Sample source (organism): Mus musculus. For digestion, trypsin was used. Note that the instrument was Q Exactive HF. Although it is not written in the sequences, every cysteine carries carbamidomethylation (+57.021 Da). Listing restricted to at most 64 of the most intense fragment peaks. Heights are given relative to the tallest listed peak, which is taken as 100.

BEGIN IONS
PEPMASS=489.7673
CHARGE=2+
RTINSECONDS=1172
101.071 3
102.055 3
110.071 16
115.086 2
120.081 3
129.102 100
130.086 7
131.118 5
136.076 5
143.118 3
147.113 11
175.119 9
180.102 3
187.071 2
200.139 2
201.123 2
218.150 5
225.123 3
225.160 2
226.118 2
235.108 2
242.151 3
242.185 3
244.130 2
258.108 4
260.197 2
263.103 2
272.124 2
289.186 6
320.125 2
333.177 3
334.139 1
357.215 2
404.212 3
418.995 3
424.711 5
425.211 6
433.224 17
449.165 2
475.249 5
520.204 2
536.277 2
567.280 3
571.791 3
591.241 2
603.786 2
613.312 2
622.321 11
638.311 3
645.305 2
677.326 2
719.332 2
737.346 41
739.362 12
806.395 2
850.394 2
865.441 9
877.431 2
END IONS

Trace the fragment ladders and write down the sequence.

The 2+ precursor ion, m/z 489.7673, has neutral mass 977.520 Da.

Starting from water plus a proton (19.018), the y series reads from the C-terminus:
y1 147.113: +128.095 = K
y2 218.150: +71.037 = A
y3 289.186: +71.036 = A
y 475.249: +186.063 = a gap that may be W, or A + D, or E + G (this step gives no order)
y 622.321: +147.072 = F
y 737.346: +115.025 = D
y 865.441: +128.095 = K
End of the y ladder to MH+: 113.09 = L/I

Beginning at a proton (1.007), read the b ions from the N-terminus:
b2 242.185: +241.178 = a gap that may be K + L/I (this step gives no order)
b3 357.215: +115.030 = D

Putting the steps together: LKDF<186.063>AAK. This is not a full sequence. Leu and Ile weigh the same, so both are written L.

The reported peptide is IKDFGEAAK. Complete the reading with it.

186.063: GE, 186.064 by calculation
Total: 977.518 Da calculated, 977.520 Da from the precursor.

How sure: very high, 99%
Annotation:
102.055  E immonium
120.081  F immonium
129.102  y1-H2O
130.086  y1-NH3
147.113  y1
200.139  y2-H2O
201.123  y2-NH3
218.150  y2
225.160  b2-NH3
242.185  b2
244.130  b4-NH3^2
258.108  int. GEA
272.124  int. EAA
289.186  y3
320.125  int. DFG
334.139  int. FGE
357.215  b3
424.711  y8-NH3^2
425.211  y8-NH3^2 isotope
433.224  y8^2
449.165  int. DFGE
475.249  y5
622.321  y6
719.332  y7-H2O
737.346  y7
865.441  y8